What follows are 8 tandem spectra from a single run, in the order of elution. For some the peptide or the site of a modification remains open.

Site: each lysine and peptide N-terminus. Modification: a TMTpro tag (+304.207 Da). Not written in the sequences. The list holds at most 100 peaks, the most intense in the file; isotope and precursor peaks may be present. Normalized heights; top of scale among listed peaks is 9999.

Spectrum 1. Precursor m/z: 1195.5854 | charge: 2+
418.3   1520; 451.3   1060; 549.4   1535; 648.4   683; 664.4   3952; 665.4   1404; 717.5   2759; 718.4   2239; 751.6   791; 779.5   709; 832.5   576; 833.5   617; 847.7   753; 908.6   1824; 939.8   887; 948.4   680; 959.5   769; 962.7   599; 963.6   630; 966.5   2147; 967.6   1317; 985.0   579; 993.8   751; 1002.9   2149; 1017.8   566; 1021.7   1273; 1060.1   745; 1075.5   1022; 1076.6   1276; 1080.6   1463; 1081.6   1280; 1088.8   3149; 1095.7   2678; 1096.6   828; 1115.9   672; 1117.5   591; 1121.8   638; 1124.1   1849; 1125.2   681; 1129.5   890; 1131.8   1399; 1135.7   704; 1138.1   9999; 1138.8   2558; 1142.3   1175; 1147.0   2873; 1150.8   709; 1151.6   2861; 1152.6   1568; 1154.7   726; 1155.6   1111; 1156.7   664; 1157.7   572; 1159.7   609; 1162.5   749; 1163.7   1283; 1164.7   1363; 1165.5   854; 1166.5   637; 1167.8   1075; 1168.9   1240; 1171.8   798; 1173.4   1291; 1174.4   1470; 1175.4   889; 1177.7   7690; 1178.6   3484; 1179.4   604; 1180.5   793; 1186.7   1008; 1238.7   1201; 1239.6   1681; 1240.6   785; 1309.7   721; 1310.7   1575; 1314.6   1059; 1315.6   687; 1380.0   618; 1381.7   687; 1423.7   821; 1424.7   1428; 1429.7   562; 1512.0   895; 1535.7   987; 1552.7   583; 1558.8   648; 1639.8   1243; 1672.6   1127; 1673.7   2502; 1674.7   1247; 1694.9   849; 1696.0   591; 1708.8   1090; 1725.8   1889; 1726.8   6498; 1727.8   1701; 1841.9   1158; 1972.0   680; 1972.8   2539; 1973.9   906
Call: IMDSSQNAYN(+0.98)EDTSALVAR
Confidence in the match: 0.50
Alternative assignments: IMDSSQN(+0.98)AYNEDTSALVAR (prob. 0.35)
Ion assignments, taking the likeliest candidate:
717.5: y7
832.5: y8
1076.6: y10
1239.6: y11
1310.7: y12
1424.7: y13
1552.7: y14
1639.8: y15
1726.8: y16
1841.9: y17
1972.8: y18
418.3: b1
549.4: b2
664.4: b3
966.5: b6
1080.6: b7
1151.6: b8
1314.6: b9
1429.7: b10
1558.8: b11
1673.7: b12
1708.8: y16-18
948.4: b6-18
1186.7: p-18^2+
665.4: b3 iso1
967.6: b6 iso1
1152.6: b8 iso1
1240.6: y11 iso1
1315.6: b9 iso1
1674.7: b12 iso1
1727.8: y16 iso1
1973.9: y18 iso1

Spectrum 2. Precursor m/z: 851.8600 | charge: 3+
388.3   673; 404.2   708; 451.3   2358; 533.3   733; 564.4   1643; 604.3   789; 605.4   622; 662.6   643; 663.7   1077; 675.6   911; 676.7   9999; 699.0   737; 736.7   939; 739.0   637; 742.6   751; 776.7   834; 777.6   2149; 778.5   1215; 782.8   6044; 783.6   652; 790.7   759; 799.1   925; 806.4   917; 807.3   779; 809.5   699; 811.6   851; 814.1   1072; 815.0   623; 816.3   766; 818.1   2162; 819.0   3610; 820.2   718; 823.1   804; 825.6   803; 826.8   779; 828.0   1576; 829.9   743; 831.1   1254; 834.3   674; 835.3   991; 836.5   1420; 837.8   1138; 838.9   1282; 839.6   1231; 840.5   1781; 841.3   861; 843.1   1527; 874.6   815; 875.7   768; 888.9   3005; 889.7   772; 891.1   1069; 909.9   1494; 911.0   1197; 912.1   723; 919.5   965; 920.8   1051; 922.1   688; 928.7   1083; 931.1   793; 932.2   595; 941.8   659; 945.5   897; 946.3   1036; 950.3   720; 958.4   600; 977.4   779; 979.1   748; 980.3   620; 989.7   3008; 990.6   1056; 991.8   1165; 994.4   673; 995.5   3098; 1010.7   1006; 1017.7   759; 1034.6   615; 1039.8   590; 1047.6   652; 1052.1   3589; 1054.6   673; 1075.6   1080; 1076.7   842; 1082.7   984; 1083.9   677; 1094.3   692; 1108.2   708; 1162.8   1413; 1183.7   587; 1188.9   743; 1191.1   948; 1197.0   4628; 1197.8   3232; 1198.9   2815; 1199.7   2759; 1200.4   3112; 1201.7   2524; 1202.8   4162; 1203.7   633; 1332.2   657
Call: VEAMALKPDLVN(+0.98)VIK
Confidence in the match: 0.85
Precursor error: +5.8 ppm
Bonds covered: 11 of 14
Order not shown by the fragments: M4-A5, P8-D9, L10-V11
Ion assignments:
451.3: y1
564.4: y2
663.7: y3
1202.8: y8
818.1: y9^2+
874.6: y10^2+
1075.6: y14^2+
404.2: b1
533.3: b2
604.3: b3
806.4: b5
919.5: b6
676.7: b7^2+
782.8: b9^2+
888.9: b11^2+
946.3: b12^2+
995.5: b13^2+
1052.1: b14^2+
1203.7: y8 iso1

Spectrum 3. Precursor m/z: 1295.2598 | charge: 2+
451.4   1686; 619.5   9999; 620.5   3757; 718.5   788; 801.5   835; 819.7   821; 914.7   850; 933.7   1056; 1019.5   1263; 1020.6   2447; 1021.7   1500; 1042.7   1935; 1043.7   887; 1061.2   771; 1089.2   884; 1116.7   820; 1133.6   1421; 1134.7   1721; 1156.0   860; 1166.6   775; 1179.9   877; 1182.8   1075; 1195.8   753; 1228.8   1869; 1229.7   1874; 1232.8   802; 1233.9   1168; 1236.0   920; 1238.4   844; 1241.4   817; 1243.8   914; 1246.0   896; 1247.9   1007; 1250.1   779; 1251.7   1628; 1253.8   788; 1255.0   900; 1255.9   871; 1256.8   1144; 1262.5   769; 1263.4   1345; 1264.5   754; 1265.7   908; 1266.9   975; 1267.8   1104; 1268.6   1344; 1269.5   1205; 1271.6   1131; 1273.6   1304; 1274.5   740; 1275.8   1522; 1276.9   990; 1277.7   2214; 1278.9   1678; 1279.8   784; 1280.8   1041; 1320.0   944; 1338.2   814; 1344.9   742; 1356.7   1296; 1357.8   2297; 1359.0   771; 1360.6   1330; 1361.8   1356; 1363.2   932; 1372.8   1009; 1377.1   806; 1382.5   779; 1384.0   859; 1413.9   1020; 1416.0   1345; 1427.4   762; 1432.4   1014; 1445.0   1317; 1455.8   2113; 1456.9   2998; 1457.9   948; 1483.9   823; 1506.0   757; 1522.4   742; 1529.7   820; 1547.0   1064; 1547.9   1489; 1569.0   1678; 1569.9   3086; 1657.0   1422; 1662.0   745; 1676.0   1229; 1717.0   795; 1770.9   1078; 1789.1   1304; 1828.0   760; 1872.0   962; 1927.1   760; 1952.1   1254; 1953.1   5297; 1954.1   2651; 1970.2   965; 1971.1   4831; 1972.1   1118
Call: SPAQILQWQ(+0.98)VLSNTVPAK
Confidence in the match: 0.75
Alternative assignments: SPAQILQWQVLSN(+0.98)TVPAK (prob. 0.10); SPAQILQ(+0.98)WQVLSNTVPAK (prob. 0.05)
Ion assignments, taking the likeliest candidate:
451.4: y1
619.5: y3
718.5: y4
819.7: y5
933.7: y6
1020.6: y7
1133.6: y8
1232.8: y9
1361.8: y10
1547.9: y11
1676.0: y12
1789.1: y13
801.5: b5
914.7: b6
1042.7: b7
1228.8: b8
1357.8: b9
1456.9: b10
1569.9: b11
1657.0: b12
1770.9: b13
1872.0: b14
1971.1: b15
1116.7: y8-17
1344.9: y10-17
1953.1: b15-18
620.5: y3 iso1
1021.7: y7 iso1
1043.7: b7 iso1
1359.0: b9 iso1
1457.9: b10 iso1
1972.1: b15 iso1

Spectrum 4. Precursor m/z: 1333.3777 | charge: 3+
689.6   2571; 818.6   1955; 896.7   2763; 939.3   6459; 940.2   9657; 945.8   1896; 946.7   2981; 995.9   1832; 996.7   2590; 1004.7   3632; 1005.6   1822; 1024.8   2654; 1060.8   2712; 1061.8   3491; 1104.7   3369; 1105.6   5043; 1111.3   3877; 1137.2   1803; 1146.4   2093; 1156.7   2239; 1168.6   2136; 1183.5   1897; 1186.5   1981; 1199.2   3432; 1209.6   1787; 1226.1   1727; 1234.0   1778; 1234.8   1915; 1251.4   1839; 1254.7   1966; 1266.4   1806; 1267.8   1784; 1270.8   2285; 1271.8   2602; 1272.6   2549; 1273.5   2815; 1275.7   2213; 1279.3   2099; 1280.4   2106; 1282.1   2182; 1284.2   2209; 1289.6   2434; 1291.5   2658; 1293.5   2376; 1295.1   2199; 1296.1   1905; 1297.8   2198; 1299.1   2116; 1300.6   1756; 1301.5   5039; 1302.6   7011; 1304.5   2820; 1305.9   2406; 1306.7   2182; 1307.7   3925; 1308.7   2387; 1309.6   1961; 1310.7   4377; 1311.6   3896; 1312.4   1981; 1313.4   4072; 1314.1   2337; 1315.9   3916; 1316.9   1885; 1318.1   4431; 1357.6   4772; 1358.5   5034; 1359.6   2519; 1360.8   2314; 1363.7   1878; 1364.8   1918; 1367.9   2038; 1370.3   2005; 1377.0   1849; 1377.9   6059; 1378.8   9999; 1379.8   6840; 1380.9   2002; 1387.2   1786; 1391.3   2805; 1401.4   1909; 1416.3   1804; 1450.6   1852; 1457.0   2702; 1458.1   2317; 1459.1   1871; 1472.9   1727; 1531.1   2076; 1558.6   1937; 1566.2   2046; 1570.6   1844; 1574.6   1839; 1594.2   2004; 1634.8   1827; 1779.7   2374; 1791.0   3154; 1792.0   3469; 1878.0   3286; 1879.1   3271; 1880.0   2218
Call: YSLN(+0.98)TDSSVSYIDSAVISPDTVPLGTGTSILSK selected as M+1
Confidence in the match: 0.30
Alternative assignments: YSLNTDSSVSYIDSAVISPDTVPLGTGTSILSK selected as M+2 (prob. 0.10)
A deamidated peptide is hard to tell from a heavier isotope of the unmodified one.
Ion assignments, taking the likeliest candidate:
1377.9: y11
689.6: y11^2+
939.3: y16^2+
1004.7: b16^2+
1104.7: b18^2+
1310.7: b22^2+
1254.7: b9-18

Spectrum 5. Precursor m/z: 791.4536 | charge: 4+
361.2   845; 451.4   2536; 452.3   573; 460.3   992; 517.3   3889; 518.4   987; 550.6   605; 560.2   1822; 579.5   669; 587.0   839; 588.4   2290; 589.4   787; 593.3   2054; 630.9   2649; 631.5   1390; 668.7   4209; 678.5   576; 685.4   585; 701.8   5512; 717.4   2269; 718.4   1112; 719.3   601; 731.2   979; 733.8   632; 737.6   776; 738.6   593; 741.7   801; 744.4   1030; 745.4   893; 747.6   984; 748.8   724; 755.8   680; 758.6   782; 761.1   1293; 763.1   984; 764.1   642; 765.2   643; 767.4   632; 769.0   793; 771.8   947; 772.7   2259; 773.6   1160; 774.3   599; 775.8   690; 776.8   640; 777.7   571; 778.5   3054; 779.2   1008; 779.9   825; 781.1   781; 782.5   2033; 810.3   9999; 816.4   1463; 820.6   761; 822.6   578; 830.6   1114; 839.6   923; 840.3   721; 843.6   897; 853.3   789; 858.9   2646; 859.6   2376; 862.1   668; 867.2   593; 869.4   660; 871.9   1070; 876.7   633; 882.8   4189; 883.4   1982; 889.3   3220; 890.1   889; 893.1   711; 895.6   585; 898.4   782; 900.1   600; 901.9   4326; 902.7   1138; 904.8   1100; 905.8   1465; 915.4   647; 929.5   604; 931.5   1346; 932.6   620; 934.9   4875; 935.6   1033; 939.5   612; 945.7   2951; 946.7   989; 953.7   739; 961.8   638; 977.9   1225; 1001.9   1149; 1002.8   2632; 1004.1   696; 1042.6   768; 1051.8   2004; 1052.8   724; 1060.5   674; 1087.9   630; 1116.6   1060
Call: KLDVLEGENAVLLVETLEAGVEGR selected as M+1
Confidence in the match: 0.90
Alternative assignments: KLDVLEGEN(+0.98)AVLLVETLEAGVEGR (prob. 0.05)
A deamidated peptide is hard to tell from a heavier isotope of the unmodified one.
Bonds covered: 14 of 23
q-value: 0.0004
Order not shown by the fragments: L2-G7, E8-N9, L13-V14, E22-R24
Ion assignments, taking the likeliest candidate:
361.2: y3
460.3: y4
517.3: y5
588.4: y6
717.4: y7
830.6: y8
931.5: y9
1060.5: y10
778.5: y15^2+
900.1: y17^2+
737.6: b1
839.6: b10^2+
889.3: b11^2+
945.7: b12^2+
1051.8: b14^2+
822.6: a2
518.4: y5 iso1
718.4: y7 iso1
932.6: y9 iso1

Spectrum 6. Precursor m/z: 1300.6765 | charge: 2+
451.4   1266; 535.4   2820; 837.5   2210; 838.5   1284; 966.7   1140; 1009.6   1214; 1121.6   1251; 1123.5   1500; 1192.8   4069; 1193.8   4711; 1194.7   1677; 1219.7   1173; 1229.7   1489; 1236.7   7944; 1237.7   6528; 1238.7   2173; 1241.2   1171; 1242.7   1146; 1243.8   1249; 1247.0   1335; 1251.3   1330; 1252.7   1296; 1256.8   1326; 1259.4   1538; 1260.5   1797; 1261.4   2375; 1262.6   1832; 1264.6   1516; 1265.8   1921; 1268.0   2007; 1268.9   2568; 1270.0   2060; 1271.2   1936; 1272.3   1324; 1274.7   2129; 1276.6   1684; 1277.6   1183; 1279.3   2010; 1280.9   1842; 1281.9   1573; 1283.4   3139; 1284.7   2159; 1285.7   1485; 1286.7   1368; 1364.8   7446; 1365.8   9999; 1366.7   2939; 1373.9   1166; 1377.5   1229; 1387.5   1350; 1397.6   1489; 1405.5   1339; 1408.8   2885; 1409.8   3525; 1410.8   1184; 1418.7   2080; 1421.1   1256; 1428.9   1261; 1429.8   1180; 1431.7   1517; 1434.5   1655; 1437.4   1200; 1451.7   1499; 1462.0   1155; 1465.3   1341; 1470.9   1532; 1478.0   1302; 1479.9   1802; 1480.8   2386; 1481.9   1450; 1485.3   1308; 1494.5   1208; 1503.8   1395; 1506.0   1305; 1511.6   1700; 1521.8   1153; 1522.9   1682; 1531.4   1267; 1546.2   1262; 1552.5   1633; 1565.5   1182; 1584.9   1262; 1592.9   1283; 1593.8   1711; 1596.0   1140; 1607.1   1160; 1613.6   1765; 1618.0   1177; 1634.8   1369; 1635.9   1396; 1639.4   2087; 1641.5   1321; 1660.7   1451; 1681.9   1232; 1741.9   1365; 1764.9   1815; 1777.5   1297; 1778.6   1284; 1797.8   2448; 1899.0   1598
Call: TEPATGFIDGDLIESFLDISR
Confidence in the match: 0.90
Precursor error: +1.6 ppm
Bonds covered: 7 of 20
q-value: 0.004
Order not shown by the fragments: T1-E2, P3-F7, G10-D11, I13-E14, S15-R21
Ion assignments:
837.5: y7
1192.8: y10
1364.8: y12
1479.9: y13
1592.9: y14
535.4: b2
1121.6: b8
1236.7: b9
1408.8: b11
1521.8: b12
1503.8: b12-18
838.5: y7 iso1
1237.7: b9 iso1

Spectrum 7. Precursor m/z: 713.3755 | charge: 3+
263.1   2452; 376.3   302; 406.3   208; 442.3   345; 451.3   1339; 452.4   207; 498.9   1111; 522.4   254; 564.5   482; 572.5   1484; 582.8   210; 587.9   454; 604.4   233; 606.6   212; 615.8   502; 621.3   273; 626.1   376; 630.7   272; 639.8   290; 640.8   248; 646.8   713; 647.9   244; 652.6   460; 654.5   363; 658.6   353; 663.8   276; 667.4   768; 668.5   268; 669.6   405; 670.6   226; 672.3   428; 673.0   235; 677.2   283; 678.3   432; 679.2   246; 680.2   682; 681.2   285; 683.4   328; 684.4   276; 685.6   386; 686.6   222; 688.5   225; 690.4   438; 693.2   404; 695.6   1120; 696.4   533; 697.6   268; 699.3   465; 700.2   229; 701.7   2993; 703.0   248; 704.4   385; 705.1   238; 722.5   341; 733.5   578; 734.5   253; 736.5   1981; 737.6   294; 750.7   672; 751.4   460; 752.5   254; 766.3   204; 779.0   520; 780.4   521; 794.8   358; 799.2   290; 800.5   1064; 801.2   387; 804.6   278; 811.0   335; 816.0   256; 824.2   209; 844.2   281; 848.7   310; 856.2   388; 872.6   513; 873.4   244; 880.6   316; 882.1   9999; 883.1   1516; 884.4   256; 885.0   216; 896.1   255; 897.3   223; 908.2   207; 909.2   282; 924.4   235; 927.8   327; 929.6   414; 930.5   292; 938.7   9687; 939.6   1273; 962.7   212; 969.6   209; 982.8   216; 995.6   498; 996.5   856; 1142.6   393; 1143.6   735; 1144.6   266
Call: TSQDFLFSQLQYLPF
Confidence in the match: 0.90
Precursor error: -0.5 ppm
Bonds covered: 9 of 14
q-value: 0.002
Order not shown by the fragments: S2-Q3, D4-L6, S8-Q9, P14-F15
Ion assignments:
263.1: y2
376.3: y3
667.4: y5
780.4: y6
995.6: y8
1142.6: y9
406.3: b1
621.3: b3
996.5: b6
498.9: b6^2+
1143.6: b7
572.5: b7^2+
736.5: b10^2+
800.5: b11^2+
882.1: b12^2+
938.7: b13^2+
668.5: y5 iso1
1144.6: b7 iso1

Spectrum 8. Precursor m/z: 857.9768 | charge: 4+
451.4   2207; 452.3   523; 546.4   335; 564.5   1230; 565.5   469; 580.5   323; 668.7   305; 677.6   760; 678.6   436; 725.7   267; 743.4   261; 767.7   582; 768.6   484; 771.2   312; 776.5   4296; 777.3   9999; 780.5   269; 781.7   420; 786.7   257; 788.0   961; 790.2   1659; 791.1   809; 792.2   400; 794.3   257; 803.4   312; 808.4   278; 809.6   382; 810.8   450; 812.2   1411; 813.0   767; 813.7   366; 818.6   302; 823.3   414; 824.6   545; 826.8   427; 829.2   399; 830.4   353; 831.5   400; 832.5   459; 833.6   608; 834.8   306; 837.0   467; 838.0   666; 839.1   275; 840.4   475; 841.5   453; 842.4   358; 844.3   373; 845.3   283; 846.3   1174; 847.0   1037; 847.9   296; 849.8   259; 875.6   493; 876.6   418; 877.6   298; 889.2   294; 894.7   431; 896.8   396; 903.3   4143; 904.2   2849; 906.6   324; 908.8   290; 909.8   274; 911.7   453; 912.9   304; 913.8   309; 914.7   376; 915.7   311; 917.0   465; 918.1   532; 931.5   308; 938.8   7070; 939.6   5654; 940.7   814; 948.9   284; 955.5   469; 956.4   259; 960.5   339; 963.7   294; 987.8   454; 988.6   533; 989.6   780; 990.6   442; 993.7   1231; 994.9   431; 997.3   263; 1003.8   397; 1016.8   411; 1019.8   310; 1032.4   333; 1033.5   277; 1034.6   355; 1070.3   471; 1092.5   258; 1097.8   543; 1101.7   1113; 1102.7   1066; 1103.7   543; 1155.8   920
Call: AGLGPGDFDWEELLAPPAPGQDLVILK selected as M+2
Confidence in the match: 0.85
Bonds covered: 8 of 26
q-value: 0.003
Order not shown by the fragments: A1-E12, P16-L23
Ion assignments:
451.4: y1
564.5: y2
677.6: y3
776.5: y4
812.2: y13^2+
790.2: b12^2+
846.3: b13^2+
903.3: b14^2+
938.8: b15^2+
452.3: y1 iso1
565.5: y2 iso1
678.6: y3 iso1

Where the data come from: Origin (species): Homo sapiens. HEK293T cells were subjected to Torin1 treatment or withdrawal of single amino acids, and newly synthesized proteins were labelled with azidohomoalanine, enriched on streptavidin and quantified by TMTpro 16plex. Digest: trypsin. Measured on Orbitrap Fusion Lumos (CID). Low-resolution MS/MS; allow 0.5 m/z on fragment masses.